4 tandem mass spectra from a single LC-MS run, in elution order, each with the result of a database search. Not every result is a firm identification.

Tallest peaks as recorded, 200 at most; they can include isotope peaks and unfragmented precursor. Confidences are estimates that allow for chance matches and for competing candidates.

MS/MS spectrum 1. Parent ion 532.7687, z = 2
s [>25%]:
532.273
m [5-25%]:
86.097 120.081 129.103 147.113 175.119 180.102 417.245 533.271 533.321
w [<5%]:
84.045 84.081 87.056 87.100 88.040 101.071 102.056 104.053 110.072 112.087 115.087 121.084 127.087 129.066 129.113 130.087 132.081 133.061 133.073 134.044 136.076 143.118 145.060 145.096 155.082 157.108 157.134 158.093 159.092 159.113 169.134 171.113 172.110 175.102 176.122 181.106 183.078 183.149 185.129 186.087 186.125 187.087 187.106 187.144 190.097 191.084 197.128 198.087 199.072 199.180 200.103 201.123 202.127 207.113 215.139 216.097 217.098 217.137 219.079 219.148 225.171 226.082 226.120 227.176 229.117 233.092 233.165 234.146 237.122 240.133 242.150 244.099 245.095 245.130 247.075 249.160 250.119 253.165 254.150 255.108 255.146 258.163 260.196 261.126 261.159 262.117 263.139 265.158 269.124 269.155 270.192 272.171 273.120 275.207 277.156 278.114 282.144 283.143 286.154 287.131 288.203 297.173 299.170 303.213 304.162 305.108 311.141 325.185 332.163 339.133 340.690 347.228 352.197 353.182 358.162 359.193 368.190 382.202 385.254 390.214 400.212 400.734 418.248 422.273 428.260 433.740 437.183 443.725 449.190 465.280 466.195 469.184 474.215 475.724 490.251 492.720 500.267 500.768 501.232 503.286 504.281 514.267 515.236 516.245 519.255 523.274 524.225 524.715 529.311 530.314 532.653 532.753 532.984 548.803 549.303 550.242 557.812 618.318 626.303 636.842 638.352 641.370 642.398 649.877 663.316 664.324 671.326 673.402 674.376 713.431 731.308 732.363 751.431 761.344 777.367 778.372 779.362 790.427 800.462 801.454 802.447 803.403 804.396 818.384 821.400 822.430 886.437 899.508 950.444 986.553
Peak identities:
y(1) +K: 147.113
y(3) +GW: 390.214
y(4) +E: 519.255
y(5) +V: 618.318
y(6) +N: 732.363
y(7) +A: 803.403
y(8) +M(ox): 950.444
y(8)++: 475.724
b(2) +LM(ox): 261.126
b(3) +A: 332.163
y(1)-H2O: 129.103
y(1)-NH3: 130.087
y(8)-CH4SO: 886.437
y(8)-CH4SO++: 443.725
b(2)-CH4SO: 197.128
parent-CH4SO++: 500.267
Imm-E-H2O: 84.045
Imm-K-NH3: 84.081
Imm-L/I: 86.097
Imm-N: 87.056
Imm-E: 102.056
Imm-M: 104.053
Imm-W: 159.092
Imm-L/I isotope: 87.100
parent-CH4SO++ isotope: 500.768
Suggested sequence: LM(ox)ANVEGWK as its M+1 isotope 35%
Measured neutral mass: 1063.523 Da (M+1 peak)

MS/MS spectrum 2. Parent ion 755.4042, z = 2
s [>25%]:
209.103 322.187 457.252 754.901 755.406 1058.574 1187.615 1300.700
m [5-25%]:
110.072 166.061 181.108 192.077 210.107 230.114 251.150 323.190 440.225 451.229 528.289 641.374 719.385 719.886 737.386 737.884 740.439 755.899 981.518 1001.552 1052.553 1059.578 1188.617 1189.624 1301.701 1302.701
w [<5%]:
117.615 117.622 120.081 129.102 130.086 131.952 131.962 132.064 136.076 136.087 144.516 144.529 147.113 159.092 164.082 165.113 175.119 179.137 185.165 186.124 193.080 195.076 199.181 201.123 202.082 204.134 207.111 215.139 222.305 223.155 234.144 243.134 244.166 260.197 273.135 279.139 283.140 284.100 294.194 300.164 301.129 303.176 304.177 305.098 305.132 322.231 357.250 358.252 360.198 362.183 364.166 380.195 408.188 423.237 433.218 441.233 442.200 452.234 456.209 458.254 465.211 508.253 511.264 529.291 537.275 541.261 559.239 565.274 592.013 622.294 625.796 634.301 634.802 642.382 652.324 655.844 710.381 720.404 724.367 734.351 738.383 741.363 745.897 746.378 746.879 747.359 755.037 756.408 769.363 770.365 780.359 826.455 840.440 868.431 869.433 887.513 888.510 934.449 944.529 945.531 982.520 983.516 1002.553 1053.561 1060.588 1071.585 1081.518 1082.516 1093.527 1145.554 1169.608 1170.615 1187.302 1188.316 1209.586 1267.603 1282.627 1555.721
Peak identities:
y(1) +R: 175.119
y(2) +Q: 303.176
y(3) +G: 360.198
y(4) +P: 457.252
y(5) +A: 528.289
y(6) +L: 641.374
y(7) +V: 740.439
y(8) +F: 887.513
y(9) +G: 944.529
y(10) +G: 1001.552
y(11) +G: 1058.574
y(12) +E: 1187.615
y(13) +L: 1300.700
y(14)++ +H: 719.385
b(2) +AH: 209.103
b(3) +L: 322.187
b(4) +E: 451.229
b(5) +G: 508.253
b(6) +G: 565.274
b(7) +G: 622.294
b(8) +F: 769.363
b(9) +V: 868.431
b(10) +L: 981.518
b(11) +A: 1052.553
y(4)-NH3: 440.225
y(5)-NH3: 511.264
y(12)-H2O: 1169.608
y(14)-H2O++: 710.381
b(3)-H2O: 304.177
b(4)-H2O: 433.218
a(2): 181.108
a(3): 294.194
a(4): 423.237
a(6): 537.275
a(8): 741.363
a(9): 840.440
parent-H2O++: 745.897
parent++: 754.901
internal-LE-CO: 215.139
internal-HL-CO: 223.155
internal-LE: 243.134
internal-HL: 251.150
internal-PGQ: 283.140
internal-HLE-H2O: 362.183
internal-HLE: 380.195
Imm-H: 110.072
Imm-F: 120.081
b(2) isotope: 210.107
b(3) isotope: 323.190
b(4) isotope: 452.234
y(4) isotope: 458.254
y(5) isotope: 529.291
y(6) isotope: 642.382
y(14)++ isotope: 719.886
parent++ isotope: 755.406
b(8) isotope: 770.365
b(9) isotope: 869.433
y(8) isotope: 888.510
y(9) isotope: 945.531
b(10) isotope: 982.520
b(10) 2nd isotope: 983.516
y(10) isotope: 1002.553
b(11) isotope: 1053.561
y(11) isotope: 1059.578
y(11) 2nd isotope: 1060.588
y(12)-H2O isotope: 1170.615
y(12) isotope: 1188.617
y(12) 2nd isotope: 1189.624
y(13) isotope: 1301.701
y(13) 2nd isotope: 1302.701
Suggested sequence: AHLEGGGFVLAPGQR as its M+1 isotope 99%
Elemental formula: C67H105N21O19 | Measured neutral mass: 1508.794 Da (M+1 peak)

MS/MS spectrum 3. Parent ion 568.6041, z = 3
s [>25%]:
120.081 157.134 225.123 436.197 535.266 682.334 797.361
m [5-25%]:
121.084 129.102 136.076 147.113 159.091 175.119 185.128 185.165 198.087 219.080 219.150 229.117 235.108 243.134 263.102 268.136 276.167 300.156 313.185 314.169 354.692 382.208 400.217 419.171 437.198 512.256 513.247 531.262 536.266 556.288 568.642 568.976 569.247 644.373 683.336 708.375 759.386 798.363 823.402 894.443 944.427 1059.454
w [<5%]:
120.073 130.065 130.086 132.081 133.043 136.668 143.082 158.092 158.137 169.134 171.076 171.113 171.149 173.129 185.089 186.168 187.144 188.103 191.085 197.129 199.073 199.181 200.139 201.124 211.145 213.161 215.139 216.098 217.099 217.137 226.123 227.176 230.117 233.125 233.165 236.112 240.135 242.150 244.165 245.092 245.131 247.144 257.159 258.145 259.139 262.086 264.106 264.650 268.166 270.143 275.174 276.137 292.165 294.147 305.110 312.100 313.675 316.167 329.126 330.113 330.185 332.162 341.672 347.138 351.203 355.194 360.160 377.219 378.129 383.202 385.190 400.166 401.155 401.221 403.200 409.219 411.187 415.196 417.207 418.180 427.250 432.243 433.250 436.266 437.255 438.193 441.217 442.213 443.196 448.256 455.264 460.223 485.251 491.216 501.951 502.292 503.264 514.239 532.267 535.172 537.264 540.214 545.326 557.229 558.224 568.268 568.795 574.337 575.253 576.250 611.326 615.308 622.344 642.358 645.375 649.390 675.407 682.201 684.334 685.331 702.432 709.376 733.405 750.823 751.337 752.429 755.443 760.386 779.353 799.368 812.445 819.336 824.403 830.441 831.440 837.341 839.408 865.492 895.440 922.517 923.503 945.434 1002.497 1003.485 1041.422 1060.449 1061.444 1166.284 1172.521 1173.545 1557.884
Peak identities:
y(1) +R: 175.119
y(2) +T: 276.167
y(3) +C(cam): 436.197
y(4) +V: 535.266
y(4)++: 268.136
y(5) +F: 682.334
y(5)++: 341.672
y(6) +D: 797.361
y(7) +F: 944.427
y(8) +D: 1059.454
b(2) +AI: 185.128
b(3) +Q: 313.185
b(4) +S: 400.217
b(5) +M: 531.262
y(1)-NH3: 158.092
y(2)-NH3: 259.139
y(3)-NH3: 419.171
y(6)-H2O: 779.353
b(4)-H2O: 382.208
b(5)-H2O: 513.247
b(5)-NH3: 514.239
a(2): 157.134
a(5): 503.264
parent+++: 568.268
internal-QS-CO: 188.103
internal-SM-CO: 191.085
internal-QS-H2O: 198.087
internal-LD-CO: 201.124
internal-QS: 216.098
internal-ML-CO: 217.137
internal-SM: 219.080
internal-FV-CO: 219.150
internal-LD: 229.117
internal-DF-CO: 235.108
internal-IQ: 242.150
internal-ML: 245.131
internal-FV: 247.144
internal-C(cam)T: 262.086
internal-DF: 263.102
internal-QSM-H2O: 329.126
internal-SML: 332.162
internal-QSM: 347.138
internal-MLD: 360.160
internal-DFD: 378.129
internal-IQSM: 460.223
internal-LDFD: 491.216
Imm-F: 120.081
Imm-C(cam): 133.043
Imm-F isotope: 121.084
a(2) isotope: 158.137
internal-QS isotope: 217.099
internal-DF-CO isotope: 236.112
internal-DF isotope: 264.106
b(4) isotope: 401.221
y(3) isotope: 437.198
b(5) isotope: 532.267
y(4) isotope: 536.266
y(4) 2nd isotope: 537.264
y(5) isotope: 683.336
y(5) 2nd isotope: 684.334
y(6) isotope: 798.363
y(6) 2nd isotope: 799.368
y(7) isotope: 945.434
y(8) isotope: 1060.449
y(8) 2nd isotope: 1061.444
Suggested sequence: AIQSMLDFDFVC(cam)TR as its M+1 isotope 99%
Elemental formula: C74H115N19O23S2 | Measured neutral mass: 1702.790 Da (M+1 peak)

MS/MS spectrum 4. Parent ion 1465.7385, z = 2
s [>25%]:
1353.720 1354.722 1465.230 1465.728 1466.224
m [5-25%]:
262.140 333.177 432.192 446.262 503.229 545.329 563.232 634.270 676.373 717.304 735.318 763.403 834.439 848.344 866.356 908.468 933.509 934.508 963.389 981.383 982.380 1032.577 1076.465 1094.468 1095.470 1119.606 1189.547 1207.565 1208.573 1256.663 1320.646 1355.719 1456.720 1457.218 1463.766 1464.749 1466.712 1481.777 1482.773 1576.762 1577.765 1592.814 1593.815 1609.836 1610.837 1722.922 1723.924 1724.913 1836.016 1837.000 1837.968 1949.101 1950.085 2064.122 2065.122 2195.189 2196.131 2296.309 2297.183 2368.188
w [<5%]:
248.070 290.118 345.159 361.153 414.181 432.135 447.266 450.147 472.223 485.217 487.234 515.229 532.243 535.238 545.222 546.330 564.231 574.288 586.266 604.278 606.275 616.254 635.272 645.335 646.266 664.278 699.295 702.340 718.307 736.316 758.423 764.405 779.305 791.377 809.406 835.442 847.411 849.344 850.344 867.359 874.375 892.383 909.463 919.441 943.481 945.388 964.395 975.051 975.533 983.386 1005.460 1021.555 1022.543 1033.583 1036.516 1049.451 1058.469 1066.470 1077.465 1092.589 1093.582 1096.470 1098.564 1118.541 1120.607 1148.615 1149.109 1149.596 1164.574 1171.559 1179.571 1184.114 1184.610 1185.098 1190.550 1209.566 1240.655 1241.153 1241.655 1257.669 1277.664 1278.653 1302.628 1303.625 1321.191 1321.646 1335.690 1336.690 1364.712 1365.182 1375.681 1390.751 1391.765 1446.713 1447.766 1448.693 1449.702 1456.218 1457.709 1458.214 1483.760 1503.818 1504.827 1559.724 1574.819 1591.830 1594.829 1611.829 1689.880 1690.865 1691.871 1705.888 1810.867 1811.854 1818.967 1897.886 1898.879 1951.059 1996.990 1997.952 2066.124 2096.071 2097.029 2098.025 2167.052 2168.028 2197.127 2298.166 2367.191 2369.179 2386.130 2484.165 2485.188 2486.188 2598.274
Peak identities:
y(2) +DK: 262.140
y(3) +A: 333.177
y(4) +L: 446.262
y(5) +V: 545.329
y(6) +M: 676.373
y(7) +S: 763.403
y(8) +A: 834.439
y(9) +V: 933.509
y(10) +V: 1032.577
y(11) +S: 1119.606
y(12) +H: 1256.663
y(13) +P: 1353.720
y(14) +Q: 1481.777
y(15) +Q: 1609.836
y(16) +L: 1722.922
y(17) +L: 1836.016
y(18) +I: 1949.101
y(18)++: 975.051
y(19) +D: 2064.122
y(21)++ +TM: 1148.615
y(22)++ +A: 1184.114
y(23)++ +L: 1240.655
b(3) +MAS: 290.118
b(4) +C(cam): 450.147
b(5) +L: 563.232
b(6) +A: 634.270
b(7) +T: 735.318
b(8) +M: 866.356
b(9) +D: 981.383
b(10) +I: 1094.468
b(11) +L: 1207.565
b(12) +L: 1320.646
b(13) +Q: 1448.693
b(14) +Q: 1576.762
b(16) +PH: 1810.867
b(17) +S: 1897.886
b(20) +VVA: 2167.052
y(14)-H2O: 1463.766
y(15)-H2O: 1591.830
y(15)-NH3: 1592.814
y(16)-NH3: 1705.888
y(17)-NH3: 1818.967
b(4)-H2O: 432.135
b(5)-H2O: 545.222
b(6)-H2O: 616.254
b(7)-H2O: 717.304
b(8)-H2O: 848.344
b(10)-H2O: 1076.465
b(11)-H2O: 1189.547
b(12)-H2O: 1302.628
b(14)-NH3: 1559.724
b(21)-H2O++: 1118.541
a(5): 535.238
a(6): 606.275
a(10): 1066.470
parent-H2O++: 1456.218
parent-NH3++: 1456.720
parent++: 1465.230
internal-SC(cam): 248.070
internal-C(cam)LA: 345.159
internal-SC(cam)L: 361.153
internal-ASC(cam)L: 432.192
y(4) isotope: 447.266
y(5) isotope: 546.330
b(5) isotope: 564.231
b(6) isotope: 635.272
b(7)-H2O isotope: 718.307
b(7) isotope: 736.316
y(7) isotope: 764.405
y(8) isotope: 835.442
b(8)-H2O isotope: 849.344
b(8)-H2O 2nd isotope: 850.344
b(8) isotope: 867.359
y(9) isotope: 934.508
b(9) isotope: 982.380
b(9) 2nd isotope: 983.386
y(10) isotope: 1033.583
b(10)-H2O isotope: 1077.465
b(10) isotope: 1095.470
b(10) 2nd isotope: 1096.470
y(11) isotope: 1120.607
y(21)++ isotope: 1149.109
y(22)++ isotope: 1184.610
b(11)-H2O isotope: 1190.550
b(11) isotope: 1208.573
b(11) 2nd isotope: 1209.566
y(23)++ isotope: 1241.153
y(23)++ 2nd isotope: 1241.655
y(12) isotope: 1257.669
b(12)-H2O isotope: 1303.625
b(12) isotope: 1321.646
y(13) isotope: 1354.722
y(13) 2nd isotope: 1355.719
b(13) isotope: 1449.702
parent-NH3++ isotope: 1457.218
parent-NH3++ 2nd isotope: 1457.709
parent-NH3++ 3rd isotope: 1458.214
parent++ isotope: 1465.728
parent++ 2nd isotope: 1466.224
y(14) isotope: 1482.773
b(14) isotope: 1577.765
y(15)-NH3 isotope: 1593.815
y(15)-NH3 2nd isotope: 1594.829
y(15) isotope: 1610.837
y(15) 2nd isotope: 1611.829
y(16) isotope: 1723.924
b(17) isotope: 1898.879
y(19) isotope: 2065.122
y(19) 2nd isotope: 2066.124
Suggested sequence: MASC(cam)LATMDILLQQPHSVVASMVLADK as its M+1 isotope 99%
Elemental formula: C125H213N33O39S4 | Measured neutral mass: 2929.462 Da (M+1 peak)

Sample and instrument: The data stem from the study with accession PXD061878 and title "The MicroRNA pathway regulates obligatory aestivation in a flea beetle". Taxon: Psylliodes chrysocephalus. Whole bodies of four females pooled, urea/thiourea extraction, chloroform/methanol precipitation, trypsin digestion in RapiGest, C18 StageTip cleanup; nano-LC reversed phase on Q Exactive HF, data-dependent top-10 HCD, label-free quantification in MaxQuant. Experimental condition: material: whole body, adult females (pool of 4). Proteins were cut into peptides with trypsin. The fragments were produced by HCD.